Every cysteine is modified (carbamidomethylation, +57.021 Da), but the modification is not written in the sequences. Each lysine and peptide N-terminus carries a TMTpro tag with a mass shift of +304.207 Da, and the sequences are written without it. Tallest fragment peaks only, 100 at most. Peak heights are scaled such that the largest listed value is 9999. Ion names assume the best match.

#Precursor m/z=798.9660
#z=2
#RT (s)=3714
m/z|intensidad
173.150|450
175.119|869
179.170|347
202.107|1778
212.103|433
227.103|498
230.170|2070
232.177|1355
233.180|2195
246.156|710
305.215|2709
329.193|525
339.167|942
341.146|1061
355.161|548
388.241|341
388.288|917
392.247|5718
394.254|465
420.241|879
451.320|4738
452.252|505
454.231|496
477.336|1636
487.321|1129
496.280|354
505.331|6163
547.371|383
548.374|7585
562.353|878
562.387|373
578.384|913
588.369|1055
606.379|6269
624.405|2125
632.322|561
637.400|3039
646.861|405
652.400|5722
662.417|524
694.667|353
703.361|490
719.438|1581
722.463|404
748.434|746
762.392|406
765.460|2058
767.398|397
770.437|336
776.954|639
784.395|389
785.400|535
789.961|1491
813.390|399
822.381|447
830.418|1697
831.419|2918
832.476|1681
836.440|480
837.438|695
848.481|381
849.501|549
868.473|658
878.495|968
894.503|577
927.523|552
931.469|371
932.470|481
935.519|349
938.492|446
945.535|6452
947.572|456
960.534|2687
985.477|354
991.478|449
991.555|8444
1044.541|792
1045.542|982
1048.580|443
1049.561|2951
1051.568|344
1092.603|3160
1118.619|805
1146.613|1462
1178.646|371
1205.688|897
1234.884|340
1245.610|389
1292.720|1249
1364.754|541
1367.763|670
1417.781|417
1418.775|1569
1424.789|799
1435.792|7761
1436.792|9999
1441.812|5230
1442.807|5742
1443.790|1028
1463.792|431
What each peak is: y1+ +K (451.320) | y2+ +P (548.374) | y3+ +N (662.417) | y4+ +G (719.438) | y5+ +E (848.481) | y6+ +P (945.535) | y7+ +F (1092.603) | y8+ +L (1205.688) | b1+ +S (392.247) | b2+ +L (505.331) | b3+ +F (652.400) | b5+ +PE (878.495) | b6+ +G (935.519) | b7+ +N (1049.561) | b8+ +P (1146.613) | y6-H2O+ (927.523) | b2-H2O+ (487.321) | a2+ (477.336) | a3+ (624.405) | a8+ (1118.619) | precursor-H2O++ (789.961) | tag ion (305.215)
Proposed peptide: SLFPEGNPK
P(correct): 99%
Modified residues: only the fixed ones
Elemental formula: C61[13C]14H119N13[15N]4O20
Calculated mass: 1595.9168 Da
Explained intensity: 37%
Bonds covered: 8 of 8
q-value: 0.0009
Taxon: Mus musculus

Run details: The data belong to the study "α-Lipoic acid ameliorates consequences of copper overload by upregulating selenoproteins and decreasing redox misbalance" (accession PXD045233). The sample was taken from Mus musculus. The sample: strain: 3T3-L1; material: preadipocytes; method: TMTpro labelling, no fractionation. Proteolysis: trypsin. The fragments were produced by HCD.